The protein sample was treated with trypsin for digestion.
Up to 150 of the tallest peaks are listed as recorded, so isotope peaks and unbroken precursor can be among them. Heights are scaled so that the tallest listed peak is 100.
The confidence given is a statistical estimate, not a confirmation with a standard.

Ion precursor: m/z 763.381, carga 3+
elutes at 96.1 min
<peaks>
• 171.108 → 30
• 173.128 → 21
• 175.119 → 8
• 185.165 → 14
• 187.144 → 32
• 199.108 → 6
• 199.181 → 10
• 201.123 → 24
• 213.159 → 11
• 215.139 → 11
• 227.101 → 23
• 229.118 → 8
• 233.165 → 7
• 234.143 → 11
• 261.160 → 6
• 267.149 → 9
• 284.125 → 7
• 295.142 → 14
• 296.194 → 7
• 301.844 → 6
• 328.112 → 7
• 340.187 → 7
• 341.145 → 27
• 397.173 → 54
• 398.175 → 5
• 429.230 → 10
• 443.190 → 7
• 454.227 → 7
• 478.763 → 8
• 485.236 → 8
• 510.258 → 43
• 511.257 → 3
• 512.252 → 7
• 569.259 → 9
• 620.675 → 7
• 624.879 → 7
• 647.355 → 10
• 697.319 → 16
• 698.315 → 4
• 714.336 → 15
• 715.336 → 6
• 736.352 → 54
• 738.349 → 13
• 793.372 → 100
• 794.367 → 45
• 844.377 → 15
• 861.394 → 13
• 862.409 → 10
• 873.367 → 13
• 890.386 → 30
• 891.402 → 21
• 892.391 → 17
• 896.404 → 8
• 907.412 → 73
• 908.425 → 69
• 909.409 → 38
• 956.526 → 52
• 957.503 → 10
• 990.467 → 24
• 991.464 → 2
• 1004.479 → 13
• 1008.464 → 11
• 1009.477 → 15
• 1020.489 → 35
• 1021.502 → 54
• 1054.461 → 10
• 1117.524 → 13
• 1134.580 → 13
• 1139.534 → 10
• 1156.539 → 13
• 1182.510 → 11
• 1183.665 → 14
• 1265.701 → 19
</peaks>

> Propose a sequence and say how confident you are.
AVANETGAFFFLINGPEIM(diox)SK, probability 0.90

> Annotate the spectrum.
- y2, 234.14
- y3, 397.17
- y4, 510.26
- y6, 736.35
- y7, 793.37
- y8, 907.41
- y9, 1020.49
- b5, 485.24
- b8, 714.34
- b9, 861.39
- b10, 1008.46
- y8-NH3, 890.39
- b6-NH3, 569.26
- b8-NH3, 697.32
- b9-NH3, 844.38
- b10-H2O, 990.47
- int. PE-CO, 199.11
- int. PE, 227.10
- int. FL-CO, 233.17
- int. FL, 261.16
- int. FF-CO, 267.15
- int. FF, 295.14
- int. PEI, 340.19
- y3 M+1, 398.18
- y4 M+1, 511.26
- b8 M+1, 715.34
- b10-H2O M+1, 991.46

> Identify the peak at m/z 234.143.
The peak at m/z 234.143 is assigned to y2, which represents the last 2 residues (SK), charge 1+.

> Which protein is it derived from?
CDC48 protein (SMACR_00109, A0A8S8ZNS3), residues 277 to 297.

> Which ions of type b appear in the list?
b5, b8, b9 and b10.